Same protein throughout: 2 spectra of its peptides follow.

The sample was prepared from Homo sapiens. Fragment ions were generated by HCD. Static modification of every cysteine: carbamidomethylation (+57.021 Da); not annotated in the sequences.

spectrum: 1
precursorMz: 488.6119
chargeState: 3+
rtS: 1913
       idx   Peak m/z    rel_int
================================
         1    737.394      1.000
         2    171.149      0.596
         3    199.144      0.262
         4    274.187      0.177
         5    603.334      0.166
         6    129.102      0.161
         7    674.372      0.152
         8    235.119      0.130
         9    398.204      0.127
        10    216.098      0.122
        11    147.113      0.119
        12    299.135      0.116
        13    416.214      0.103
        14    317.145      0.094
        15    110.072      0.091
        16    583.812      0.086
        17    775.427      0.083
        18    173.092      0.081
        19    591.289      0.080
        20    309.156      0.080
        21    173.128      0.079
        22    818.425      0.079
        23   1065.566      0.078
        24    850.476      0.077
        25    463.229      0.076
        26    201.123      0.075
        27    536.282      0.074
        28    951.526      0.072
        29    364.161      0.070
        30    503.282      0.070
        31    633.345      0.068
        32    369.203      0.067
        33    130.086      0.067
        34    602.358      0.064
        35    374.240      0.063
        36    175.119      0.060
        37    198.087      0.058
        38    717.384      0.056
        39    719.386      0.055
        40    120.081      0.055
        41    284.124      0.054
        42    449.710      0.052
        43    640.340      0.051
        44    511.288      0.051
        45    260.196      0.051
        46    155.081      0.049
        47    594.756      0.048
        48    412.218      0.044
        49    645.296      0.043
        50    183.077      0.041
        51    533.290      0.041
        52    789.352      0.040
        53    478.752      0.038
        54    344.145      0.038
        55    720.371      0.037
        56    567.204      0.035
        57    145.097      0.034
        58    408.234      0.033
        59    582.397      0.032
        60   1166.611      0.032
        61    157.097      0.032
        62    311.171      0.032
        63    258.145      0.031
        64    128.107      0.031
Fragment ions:
147.113 → y1 +K
374.240 → y3 +VQ
503.282 → y4 +E
640.340 → y5 +H
737.394 → y6 +P
369.203 → y6^2
850.476 → y7 +I
951.526 → y8 +T
1065.566 → y9 +N
533.290 → y9^2
1166.611 → y10 +T
583.812 → y10^2
633.345 → y11^2 +V
199.144 → b2 +VV
129.102 → y1-H2O
130.086 → y1-NH3
258.145 → y2-NH3
719.386 → y6-H2O
720.371 → y6-NH3
674.372 → y12-NH3^2
171.149 → a2
173.128 → internal VT-CO
198.087 → internal TN-H2O
201.123 → internal VT
216.098 → internal TN
235.119 → internal PH
299.135 → internal TNT-H2O
317.145 → internal TNT
364.161 → internal PHE
416.214 → internal VTNT
463.229 → internal PHEV
591.289 → internal PHEVQ
110.072 → imm(H)
Peptide: VVVTNTIPHEVQK, almost certain

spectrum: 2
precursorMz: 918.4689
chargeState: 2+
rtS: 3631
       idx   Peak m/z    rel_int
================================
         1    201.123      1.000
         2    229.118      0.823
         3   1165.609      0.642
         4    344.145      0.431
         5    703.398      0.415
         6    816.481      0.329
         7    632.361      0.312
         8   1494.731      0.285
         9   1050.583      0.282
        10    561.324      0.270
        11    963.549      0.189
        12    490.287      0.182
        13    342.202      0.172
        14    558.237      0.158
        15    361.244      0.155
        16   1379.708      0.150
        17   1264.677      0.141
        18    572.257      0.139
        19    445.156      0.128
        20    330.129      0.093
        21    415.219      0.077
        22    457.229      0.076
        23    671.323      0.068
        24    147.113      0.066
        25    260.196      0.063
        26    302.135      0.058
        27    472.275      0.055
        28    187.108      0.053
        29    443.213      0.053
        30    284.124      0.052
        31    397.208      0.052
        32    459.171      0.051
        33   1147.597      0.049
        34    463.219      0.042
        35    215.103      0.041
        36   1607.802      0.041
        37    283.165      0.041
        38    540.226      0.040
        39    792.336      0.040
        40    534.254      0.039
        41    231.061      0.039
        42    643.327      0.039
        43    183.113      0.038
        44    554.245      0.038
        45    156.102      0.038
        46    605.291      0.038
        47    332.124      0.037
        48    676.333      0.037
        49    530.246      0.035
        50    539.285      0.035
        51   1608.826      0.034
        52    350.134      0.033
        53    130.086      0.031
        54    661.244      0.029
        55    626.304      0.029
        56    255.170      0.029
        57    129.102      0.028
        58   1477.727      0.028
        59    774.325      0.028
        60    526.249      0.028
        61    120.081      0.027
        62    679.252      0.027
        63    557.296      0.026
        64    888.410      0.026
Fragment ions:
147.113 → y1 +K
260.196 → y2 +L
361.244 → y3 +T
490.287 → y4 +E
561.324 → y5 +A
632.361 → y6 +A
703.398 → y7 +A
816.481 → y8 +L
963.549 → y9 +F
1050.583 → y10 +S
1165.609 → y11 +D
1264.677 → y12 +V
1379.708 → y13 +D
1494.731 → y14 +D
1607.802 → y15 +I
229.118 → b2 +DI
342.202 → b3 +I
457.229 → b4 +D
572.257 → b5 +D
671.323 → b6 +V
129.102 → y1-H2O
130.086 → y1-NH3
472.275 → y4-H2O
1147.597 → y11-H2O
554.245 → b5-H2O
201.123 → a2
643.327 → a6
187.108 → internal DV-CO
215.103 → internal DV
231.061 → internal DD
284.124 → internal VDS-H2O
302.135 → internal VDS
330.129 → internal DDV
332.124 → internal DSF-H2O
344.145 → internal IDD
350.134 → internal DSF
415.219 → internal AETL
443.213 → internal IDDV
445.156 → internal DDVD
463.219 → internal DSFL
120.081 → imm(F)
Peptide: DIIDDVDSFLAAAETLK, almost certain

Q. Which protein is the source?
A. Phosphoribosyl pyrophosphate synthase-associated protein 2 (PRPSAP2, O60256).

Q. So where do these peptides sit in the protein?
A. DIIDDVDSFLAAAETLK (270-286), VVVTNTIPHEVQK (318-330).

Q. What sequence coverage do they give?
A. The peptides include 30 of the 369 residues of the protein (8%).